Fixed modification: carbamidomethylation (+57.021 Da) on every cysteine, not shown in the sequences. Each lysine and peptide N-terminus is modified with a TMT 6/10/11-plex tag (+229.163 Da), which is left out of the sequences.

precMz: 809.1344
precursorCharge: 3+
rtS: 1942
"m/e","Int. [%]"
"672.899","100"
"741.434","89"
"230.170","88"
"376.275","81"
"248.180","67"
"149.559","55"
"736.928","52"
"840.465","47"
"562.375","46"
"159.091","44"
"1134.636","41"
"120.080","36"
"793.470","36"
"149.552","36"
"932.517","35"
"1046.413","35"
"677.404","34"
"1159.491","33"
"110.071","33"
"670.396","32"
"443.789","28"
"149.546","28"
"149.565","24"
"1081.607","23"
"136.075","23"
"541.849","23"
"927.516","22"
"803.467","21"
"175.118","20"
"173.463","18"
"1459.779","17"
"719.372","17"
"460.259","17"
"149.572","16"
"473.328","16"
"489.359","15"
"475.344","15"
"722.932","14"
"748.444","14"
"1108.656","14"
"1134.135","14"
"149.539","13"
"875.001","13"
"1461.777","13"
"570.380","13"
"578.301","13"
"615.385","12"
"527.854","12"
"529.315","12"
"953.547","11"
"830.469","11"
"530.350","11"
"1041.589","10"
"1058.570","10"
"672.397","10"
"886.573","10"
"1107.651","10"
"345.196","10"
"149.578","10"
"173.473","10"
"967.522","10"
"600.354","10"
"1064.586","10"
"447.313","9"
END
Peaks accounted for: 120.080 (immonium F) | 136.075 (immonium Y) | 230.170 (intact tag) | 345.196 (b1) | 376.275 (y1) | 443.789 (b4^2) | 475.344 (y2) | 529.315 (b3) | 541.849 (b6^2) | 562.375 (y3) | 615.385 (b7^2) | 672.899 (b8^2) | 677.404 (y4) | 736.928 (b9^2) | 793.470 (b10^2) | 840.465 (y5) | 875.001 (b11^2) | 886.573 (b4) | 932.517 (b12^2) | 953.547 (y6) | 967.522 (b13-17^2) | 1064.586 (y7-17) | 1081.607 (y7)
Best hit: DALKPVFN[Deamidated]QLYDSVK - 0.98
Monoisotopic mass: 2424.3873 Da
Precursor error: -2.4 ppm
Bonds covered: 12 of 14
Observed mass: 2424.381 Da

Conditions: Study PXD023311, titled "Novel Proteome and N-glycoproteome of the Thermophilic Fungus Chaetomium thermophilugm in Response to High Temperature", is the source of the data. Sample origin: Thermochaetoides thermophila. Digest: trypsin. The instrument in this experiment was Q Exactive Plus; ions were fragmented by HCD.